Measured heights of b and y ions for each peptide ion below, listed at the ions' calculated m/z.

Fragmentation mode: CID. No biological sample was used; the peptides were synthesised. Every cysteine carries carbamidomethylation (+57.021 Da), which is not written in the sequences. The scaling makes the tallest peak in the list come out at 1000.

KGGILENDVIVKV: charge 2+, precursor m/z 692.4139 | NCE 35
243.145 / 20 (b3)
246.181 / 170 (y2)
299.682 / 40 (b6²⁺)
345.250 / 110 (y3)
356.229 / 50 (b4)
393.740 / 50 (y7²⁺)
414.217 / 30 (b8²⁺)
458.334 / 70 (y4)
463.751 / 30 (b9²⁺)
469.313 / 40 (b5)
514.803 / 50 (y9²⁺)
520.293 / 30 (b10²⁺)
557.402 / 220 (y5)
569.827 / 30 (b11²⁺)
571.345 / 30 (y10²⁺)
598.356 / 80 (b6)
599.856 / 60 (y11²⁺)
628.366 / 60 (y12²⁺)
633.874 / 280 (b12²⁺)
672.429 / 40 (y6)
786.472 / 50 (y7)
827.426 / 210 (b8)
915.515 / 50 (y8)
926.494 / 220 (b9)
1028.599 / 80 (y9)
1039.578 / 610 (b10)
1138.647 / 1000 (b11)
1141.683 / 20 (y10)
1198.704 / 20 (y11)
1255.726 / 110 (y12)

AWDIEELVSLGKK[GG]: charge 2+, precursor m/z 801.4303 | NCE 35
258.124 / 70 (b2)
373.151 / 250 (b3)
389.251 / 80 (y2)
446.272 / 300 (y3)
486.235 / 80 (b4)
559.356 / 250 (y4)
615.277 / 130 (b5)
646.388 / 1000 (y5)
671.356 / 90 (b12²⁺)
672.872 / 200 (y11²⁺)
744.320 / 320 (b6)
745.457 / 610 (y6)
765.912 / 80 (y12²⁺)
857.404 / 180 (b7)
858.541 / 360 (y7)
956.472 / 240 (b8)
987.583 / 360 (y8)
1043.504 / 60 (b9)
1116.626 / 500 (y9)
1156.589 / 20 (b10)
1213.610 / 30 (b11)
1229.710 / 100 (y10)
1344.737 / 120 (y11)

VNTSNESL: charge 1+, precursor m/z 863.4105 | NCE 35
315.166 / 50 (b3)
348.177 / 40 (y3)
402.198 / 30 (b4)
462.219 / 180 (y4)
516.241 / 180 (b5)
549.251 / 140 (y5)
645.284 / 1000 (b6)
650.299 / 560 (y6)
732.316 / 670 (b7)
764.342 / 70 (y7)

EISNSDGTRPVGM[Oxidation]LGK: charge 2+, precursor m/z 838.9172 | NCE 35
317.218 / 93 (y3)
444.209 / 47 (b4)
516.287 / 233 (y10²⁺)
521.275 / 186 (y5)
617.316 / 70 (y12²⁺)
620.344 / 23 (y6)
646.268 / 279 (b6)
674.338 / 209 (y13²⁺)
717.396 / 674 (y7)
737.354 / 23 (b14²⁺)
765.865 / 70 (b15²⁺)
774.396 / 372 (y15²⁺)
873.497 / 93 (y8)
960.438 / 442 (b9)
974.545 / 47 (y9)
1031.567 / 1000 (y10)
1146.594 / 93 (y11)
1156.559 / 372 (b11)
1213.581 / 70 (b12)
1233.626 / 70 (y12)
1347.669 / 23 (y13)
1360.616 / 70 (b13)
1434.701 / 70 (y14)
1473.700 / 116 (b14)
1530.722 / 140 (b15)

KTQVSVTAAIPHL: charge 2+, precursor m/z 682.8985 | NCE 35
230.150 / 30 (b2)
269.161 / 90 (y2)
311.190 / 10 (y6²⁺)
358.208 / 20 (b3)
366.214 / 560 (y3)
457.277 / 30 (b4)
479.298 / 70 (y4)
500.295 / 20 (b10²⁺)
544.309 / 30 (b5)
548.822 / 20 (b11²⁺)
550.335 / 80 (y5)
568.327 / 20 (y11²⁺)
617.351 / 880 (b12²⁺)
618.851 / 40 (y12²⁺)
621.372 / 50 (y6)
643.377 / 60 (b6)
722.420 / 100 (y7)
744.425 / 40 (b7)
815.462 / 50 (b8)
821.488 / 40 (y8)
886.499 / 150 (b9)
908.520 / 110 (y9)
999.583 / 1000 (b10)
1007.588 / 80 (y10)
1096.636 / 40 (b11)
1135.647 / 50 (y11)
1233.695 / 20 (b12)
1236.695 / 80 (y12)

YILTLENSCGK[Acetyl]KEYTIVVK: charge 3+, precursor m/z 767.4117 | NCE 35
277.155 / 60 (b2)
345.250 / 10 (y3)
390.239 / 20 (b3)
490.295 / 30 (y8²⁺)
491.286 / 30 (b4)
559.381 / 10 (y5)
603.858 / 10 (y10²⁺)
604.370 / 40 (b5)
683.874 / 10 (y11²⁺)
722.445 / 20 (y6)
727.390 / 20 (y12²⁺)
733.413 / 20 (b6)
784.411 / 80 (y13²⁺)
848.932 / 290 (y14²⁺)
851.487 / 20 (y7)
905.474 / 240 (y15²⁺)
955.998 / 440 (y16²⁺)
1012.540 / 1000 (y17²⁺)
1069.082 / 20 (y18²⁺)
1321.646 / 10 (b11)

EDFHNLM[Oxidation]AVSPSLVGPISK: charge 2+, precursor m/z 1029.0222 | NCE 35
444.282 / 60 (y4)
501.303 / 280 (y5)
529.204 / 50 (b4)
600.372 / 120 (y6)
643.247 / 80 (b5)
713.456 / 40 (y7)
729.340 / 10 (b13²⁺)
756.331 / 170 (b6)
800.488 / 30 (y8)
833.453 / 210 (y16²⁺)
897.540 / 500 (y9)
903.367 / 120 (b7)
906.987 / 720 (y17²⁺)
912.453 / 20 (b17²⁺)
964.501 / 50 (y18²⁺)
974.404 / 130 (b8)
984.572 / 1000 (y10)
1073.472 / 430 (b9)
1083.641 / 230 (y11)
1154.678 / 290 (y12)
1160.504 / 160 (b10)
1301.713 / 260 (y13)
1344.589 / 10 (b12)
1414.797 / 150 (y14)
1457.673 / 60 (b13)
1528.840 / 170 (y15)
1556.741 / 210 (b14)
1613.763 / 50 (b15)
1823.900 / 20 (b17)

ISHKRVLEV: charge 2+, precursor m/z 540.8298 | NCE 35
201.123 / 20 (b2)
247.129 / 20 (y2)
308.195 / 10 (y5²⁺)
338.182 / 70 (b3)
360.213 / 10 (y3)
361.227 / 40 (b6²⁺)
417.769 / 210 (b7²⁺)
440.772 / 1000 (y7²⁺)
459.281 / 40 (y4)
466.277 / 80 (b4)
482.290 / 770 (b8²⁺)
484.288 / 440 (y8²⁺)
615.382 / 180 (y5)
622.378 / 40 (b5)
721.447 / 70 (b6)
743.477 / 250 (y6)
834.531 / 120 (b7)
880.536 / 60 (y7)
963.573 / 10 (b8)
967.568 / 20 (y8)

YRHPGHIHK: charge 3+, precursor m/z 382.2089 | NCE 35
147.113 / 62 (y1)
306.156 / 125 (b5²⁺)
344.698 / 1000 (y6²⁺)
457.231 / 750 (b3)
499.757 / 562 (b8²⁺)

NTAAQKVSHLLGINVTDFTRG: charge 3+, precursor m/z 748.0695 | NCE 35
216.098 / 40 (b2)
240.632 / 20 (y4²⁺)
287.135 / 70 (b3)
298.145 / 20 (y5²⁺)
333.188 / 30 (y3)
357.201 / 20 (b7²⁺)
358.172 / 90 (b4)
398.203 / 30 (y7²⁺)
455.225 / 60 (y8²⁺)
469.246 / 130 (b9²⁺)
480.257 / 200 (y4)
486.231 / 60 (b5)
511.767 / 160 (y9²⁺)
525.788 / 180 (b10²⁺)
540.278 / 30 (y10²⁺)
582.330 / 320 (b11²⁺)
595.283 / 220 (y5)
596.820 / 140 (y11²⁺)
610.841 / 280 (b12²⁺)
614.326 / 60 (b6)
653.362 / 530 (y12²⁺)
667.383 / 470 (b13²⁺)
696.331 / 1000 (y6)
713.394 / 150 (b7)
721.891 / 160 (y13²⁺)
724.404 / 470 (b14²⁺)
765.407 / 180 (y14²⁺)
773.939 / 280 (b15²⁺)
795.400 / 340 (y7)
800.426 / 80 (b8)
814.941 / 60 (y15²⁺)
824.462 / 150 (b16²⁺)
878.989 / 120 (y16²⁺)
881.976 / 150 (b17²⁺)
909.442 / 850 (y8)
937.485 / 110 (b9)
943.018 / 130 (y17²⁺)
955.510 / 80 (b18²⁺)
978.537 / 410 (y18²⁺)
1006.034 / 170 (b19²⁺)
1014.055 / 450 (y19²⁺)
1022.527 / 320 (y9)
1050.569 / 70 (b10)
1064.579 / 50 (y20²⁺)
1079.548 / 810 (y10)
1084.085 / 10 (b20²⁺)
1163.653 / 60 (b11)
1192.632 / 300 (y11)
1220.675 / 30 (b12)
1305.716 / 60 (y12)
1333.759 / 30 (b13)

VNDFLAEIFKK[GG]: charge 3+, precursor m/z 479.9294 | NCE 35
214.119 / 260 (b2)
261.156 / 160 (y1)
268.663 / 70 (y3²⁺)
325.205 / 280 (y4²⁺)
329.146 / 160 (b3)
389.251 / 290 (y2)
425.245 / 480 (y6²⁺)
536.319 / 1000 (y3)
555.321 / 450 (y8²⁺)
589.298 / 230 (b5)
612.835 / 990 (y9²⁺)
649.403 / 460 (y4)
660.335 / 160 (b6)
669.856 / 680 (y10²⁺)
778.446 / 250 (y5)
789.378 / 450 (b7)
849.483 / 130 (y6)
902.462 / 50 (b8)
962.567 / 30 (y7)